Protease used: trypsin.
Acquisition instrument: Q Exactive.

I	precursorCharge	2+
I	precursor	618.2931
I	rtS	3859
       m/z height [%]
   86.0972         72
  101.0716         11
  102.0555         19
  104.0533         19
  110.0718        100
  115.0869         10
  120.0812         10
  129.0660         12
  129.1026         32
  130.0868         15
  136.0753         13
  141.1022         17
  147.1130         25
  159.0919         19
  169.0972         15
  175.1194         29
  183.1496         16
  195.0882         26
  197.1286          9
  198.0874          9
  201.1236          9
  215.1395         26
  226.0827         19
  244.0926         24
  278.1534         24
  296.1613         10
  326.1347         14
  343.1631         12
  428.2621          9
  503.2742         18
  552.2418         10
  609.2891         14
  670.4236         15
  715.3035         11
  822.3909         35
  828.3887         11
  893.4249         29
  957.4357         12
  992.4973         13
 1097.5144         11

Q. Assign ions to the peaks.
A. 175.1194 (y(1)+), 503.2742 (y(4)+), 822.3909 (y(7)+), 893.4249 (y(8)+), 992.4973 (y(9)+), 244.0926 (b(2)+), 343.1631 (b(3)+), 226.0827 (b(2)-H2O+), 326.1347 (b(3)-NH3+), 715.3035 (b(7)-H2O+), 101.0716 (a(1)+), 609.2891 (precursor-H2O++), 120.0812 (imm(F)), 159.0919 (imm(W))

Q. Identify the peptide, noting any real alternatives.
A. QDVAGFDAWAR 0.95

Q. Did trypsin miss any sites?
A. None were missed.

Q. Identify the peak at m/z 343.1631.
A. The peak at m/z 343.1631 is assigned to b(3)+, which represents the first 3 residues (QDV), charge 1+.